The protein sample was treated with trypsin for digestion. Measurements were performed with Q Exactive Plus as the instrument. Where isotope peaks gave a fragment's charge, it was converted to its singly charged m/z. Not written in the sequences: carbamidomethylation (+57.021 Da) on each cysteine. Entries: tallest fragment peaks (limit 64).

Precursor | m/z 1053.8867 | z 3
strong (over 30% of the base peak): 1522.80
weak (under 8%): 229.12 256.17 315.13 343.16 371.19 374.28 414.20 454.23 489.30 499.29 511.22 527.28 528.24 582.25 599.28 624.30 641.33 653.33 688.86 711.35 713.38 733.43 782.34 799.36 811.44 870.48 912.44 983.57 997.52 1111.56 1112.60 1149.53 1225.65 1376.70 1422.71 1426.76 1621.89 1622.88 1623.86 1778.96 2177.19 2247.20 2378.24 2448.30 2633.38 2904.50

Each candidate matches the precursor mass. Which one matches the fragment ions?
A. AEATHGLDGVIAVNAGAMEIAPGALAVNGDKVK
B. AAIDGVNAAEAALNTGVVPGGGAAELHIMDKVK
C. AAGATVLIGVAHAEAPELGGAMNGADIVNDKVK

B; AAIDGVNAAEAALNTGVVPGGGAAELHIMDKVK. In terms of matched b and y ions, the counts are 2 for A, 19 for B and 2 for C.

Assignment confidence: confident
Ion assignments: 229.12 int ID | 256.17 b3 | 343.16 int AAEA | 371.19 b4 | 374.28 y3 | 489.30 y4 | 499.29 a6 | 527.28 b6 | 624.30 b7-NH3 | 641.33 b7 | 713.38 y14 2+ | 733.43 y6 | 811.44 y16 2+ | 870.48 y7 | 912.44 b10 | 983.57 y8 | 1112.60 y9 | 1522.80 y15 | 1621.89 y16 | 2177.19 y22 | 2448.30 y25 | 2633.38 y27 | 2904.50 y30